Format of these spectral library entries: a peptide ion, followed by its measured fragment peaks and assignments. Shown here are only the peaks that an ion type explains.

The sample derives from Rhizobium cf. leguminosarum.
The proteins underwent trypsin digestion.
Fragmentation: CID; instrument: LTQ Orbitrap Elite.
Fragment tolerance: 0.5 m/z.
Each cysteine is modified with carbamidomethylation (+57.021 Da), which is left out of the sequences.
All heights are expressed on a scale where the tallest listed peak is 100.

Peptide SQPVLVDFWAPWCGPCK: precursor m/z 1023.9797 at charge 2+
[394.0:6] (b4-H2O)
[461.0:6] (y4)
[507.1:5] (b5-H2O)
[525.1:5] (b5)
[606.2:5] (b6-H2O)
[621.1:6] (y5)
[624.3:5] (b6)
[721.2:5] (b7-H2O)
[858.4:6] (a8)
[859.3:10] (y14-H2O^2 or y14-NH3^2)
[868.3:7] (b8-H2O)
[886.4:10] (b8)
[887.3:7] (b8 iso1)
[904.2:100] (y7)
[905.2:46] (y7 iso1)
[916.8:69] (y15^2)
[975.3:73] (y8)
[976.3:32] (y8 iso1)
[1054.4:8] (b9-H2O)
[1072.4:33] (b9)
[1073.4:13] (b9 iso1)
[1125.5:15] (b10-H2O)
[1143.4:38] (b10)
[1144.4:24] (b10 iso1)
[1161.4:32] (y9)
[1162.4:25] (y9 iso1)
[1308.4:19] (y10)
[1309.4:13] (y10 iso1)
[1423.4:39] (y11)
[1424.5:33] (y11 iso1)
[1522.6:17] (y12)
[1523.6:12] (y12 iso1)
[1586.6:6] (b13)
[1635.6:11] (y13)
[1636.6:10] (y13 iso1)
Estimated probability: 0.99

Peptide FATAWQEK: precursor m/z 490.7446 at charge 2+
[218.9:6] (b2)
[320.1:2] (b3)
[481.7:100] (parent-H2O^2)
[590.3:7] (y4)
[591.2:1] (y4 iso1)
[661.3:5] (y5)
[662.3:2] (y5 iso1)
[762.4:25] (y6)
[763.4:5] (y6 iso1)
Estimated probability: 0.99